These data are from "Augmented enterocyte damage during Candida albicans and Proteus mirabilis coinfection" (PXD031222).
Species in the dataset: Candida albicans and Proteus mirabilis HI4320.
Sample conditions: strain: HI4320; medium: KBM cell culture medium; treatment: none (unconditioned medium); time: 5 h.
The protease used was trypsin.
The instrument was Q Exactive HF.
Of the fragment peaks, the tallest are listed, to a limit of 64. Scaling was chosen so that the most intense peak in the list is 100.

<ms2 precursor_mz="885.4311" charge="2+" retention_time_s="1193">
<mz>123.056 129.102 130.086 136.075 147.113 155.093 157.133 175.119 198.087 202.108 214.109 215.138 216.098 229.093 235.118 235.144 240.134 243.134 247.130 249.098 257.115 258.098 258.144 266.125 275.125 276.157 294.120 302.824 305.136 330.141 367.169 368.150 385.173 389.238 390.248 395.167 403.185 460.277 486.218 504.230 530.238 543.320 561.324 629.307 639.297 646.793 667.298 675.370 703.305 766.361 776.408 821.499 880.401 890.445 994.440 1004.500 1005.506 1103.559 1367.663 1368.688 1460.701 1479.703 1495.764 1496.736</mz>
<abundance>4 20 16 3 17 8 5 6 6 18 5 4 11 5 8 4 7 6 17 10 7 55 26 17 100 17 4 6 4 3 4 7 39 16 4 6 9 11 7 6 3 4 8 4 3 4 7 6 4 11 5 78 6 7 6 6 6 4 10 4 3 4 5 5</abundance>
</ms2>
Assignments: 147.113 (y1), 276.157 (y2), 389.238 (y3), 460.277 (y4), 561.324 (y5), 675.370 (y6), 776.408 (y7), 890.445 (y8), 1004.500 (y9), 1103.559 (y10), 1367.663 (y12), 1495.764 (y13), 275.125 (b2), 403.185 (b3), 504.230 (b4), 667.298 (b5), 766.361 (b6), 880.401 (b7), 994.440 (b8), 129.102 (y1-H2O), 130.086 (y1-NH3), 258.144 (y2-H2O), 543.320 (y5-H2O), 257.115 (b2-H2O), 385.173 (b3-H2O), 486.218 (b4-H2O), 646.793 (b11-H2O^2+), 247.130 (a2), 639.297 (a5), 198.087 (int NT-H2O), 215.138 (int LE-CO), 216.098 (int NT), 229.093 (int NN), 243.134 (int LE), 266.125 (int HQ), 330.141 (int NNT), 367.169 (int HQT), 530.238 (int HQTY), 136.075 (imm. Y), 1005.506 (y9 iso1)
Candidates:
* HHQTYVNNTNTALEK: secure, 99%
Chemical formula: C75H116N24O26
Calculated mass: 1768.8493 Da
Cleavages seen: 13 of 14
Neutral mass: 1768.848 Da
Stretches of unproven order: none